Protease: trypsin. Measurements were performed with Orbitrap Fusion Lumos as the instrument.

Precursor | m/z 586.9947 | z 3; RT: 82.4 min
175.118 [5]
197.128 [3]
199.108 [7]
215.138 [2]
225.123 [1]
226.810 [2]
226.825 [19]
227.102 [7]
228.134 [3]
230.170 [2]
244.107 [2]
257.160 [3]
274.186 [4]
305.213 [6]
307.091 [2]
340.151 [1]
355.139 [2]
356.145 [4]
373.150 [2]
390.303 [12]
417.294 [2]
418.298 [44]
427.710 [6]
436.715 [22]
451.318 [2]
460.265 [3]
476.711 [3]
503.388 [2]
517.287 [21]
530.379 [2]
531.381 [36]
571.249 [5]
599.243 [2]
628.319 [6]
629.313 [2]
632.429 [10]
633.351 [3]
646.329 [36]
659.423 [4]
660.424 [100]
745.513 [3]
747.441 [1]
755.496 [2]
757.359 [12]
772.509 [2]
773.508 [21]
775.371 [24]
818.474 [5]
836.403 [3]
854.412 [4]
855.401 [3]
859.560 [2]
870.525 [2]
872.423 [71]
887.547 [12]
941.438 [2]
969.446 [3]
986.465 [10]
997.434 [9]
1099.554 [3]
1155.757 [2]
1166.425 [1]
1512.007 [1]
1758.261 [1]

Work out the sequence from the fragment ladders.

In neutral form, the 3+ precursor at m/z 586.9947 has a mass of 1757.962 Da.

In the y series, reading runs from the C-terminus and begins at water plus a proton (19.018):
y1 175.118: +156.100 = R
y2 274.186: +99.068 = V
y3 460.265: +186.079 = W
y4 517.287: +57.022 = G
y5 646.329: +129.042 = E
y6 775.371: +129.042 = E
y7 872.423: +97.052 = P
y8 986.465: +114.042 = N
y9 1099.554: +113.089 = L/I
Gap between the last y ion and the whole peptide (MH+): 659.42 = a gap, left open

b ions, from the N-terminus, starting at a proton (1.007):
b1 418.298: +417.291 = L/I with the terminal +304.21
b2 531.381: +113.083 = L/I
b3 660.424: +129.043 = E
b4 773.508: +113.084 = L/I
b5 887.547: +114.039 = N

The match is the peptide (tmtpro)-IIEINPEEGWVR. Its calculated mass is 1757.964 Da. Telling L from I takes more than these masses.

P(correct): 0.99
Fragment assignments: 175.118 -> y1, 274.186 -> y2, 460.265 -> y3, 517.287 -> y4, 646.329 -> y5, 775.371 -> y6, 872.423 -> y7, 436.715 -> y7^2+, 986.465 -> y8, 1099.554 -> y9, 418.298 -> b1, 531.381 -> b2, 660.424 -> b3, 773.508 -> b4, 887.547 -> b5, 257.160 -> y2-NH3, 628.319 -> y5-H2O, 757.359 -> y6-H2O, 854.412 -> y7-H2O, 855.401 -> y7-NH3, 427.710 -> y7-H2O^2+, 969.446 -> y8-NH3, 755.496 -> b4-H2O, 870.525 -> b5-NH3, 390.303 -> a1, 503.388 -> a2, 632.429 -> a3, 745.513 -> a4, 859.560 -> a5, 199.108 -> internal-PE-CO, 227.102 -> internal-PE, 228.134 -> internal-IN, 244.107 -> internal-GW, 355.139 -> internal-EGW-H2O, 356.145 -> internal-PEE, 373.150 -> internal-EGW, 599.243 -> internal-PEEGW, 305.213 -> cleaved tag